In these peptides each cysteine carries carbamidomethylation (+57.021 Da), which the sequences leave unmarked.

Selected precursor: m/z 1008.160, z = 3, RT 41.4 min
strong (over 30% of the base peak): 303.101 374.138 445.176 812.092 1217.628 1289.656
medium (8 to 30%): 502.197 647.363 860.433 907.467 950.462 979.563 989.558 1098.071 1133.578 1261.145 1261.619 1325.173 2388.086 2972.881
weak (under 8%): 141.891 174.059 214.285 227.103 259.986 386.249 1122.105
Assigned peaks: 647.363 y5; 1098.071 y19²⁺; 1133.578 y20²⁺; 1217.628 y22²⁺; 1261.145 y23²⁺; 1289.656 y24²⁺; 1325.173 y25²⁺; 907.467 y26³⁺; 174.059 b1; 303.101 b2; 374.138 b3; 445.176 b4; 502.197 b5
Plausible peptides:
#1 (ac)-MEAAGSPAATETGKYIASTQRPDGTWRK | 0.90
Mods: acetylation on the N-terminus
Explained intensity: 75%
Cleavages seen: 9 of 27
Taxon: Homo sapiens
Measured neutral mass: 3021.458 Da

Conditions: Biological source: Homo sapiens. Protein cleavage by trypsin. The peptide ions were fragmented by HCD.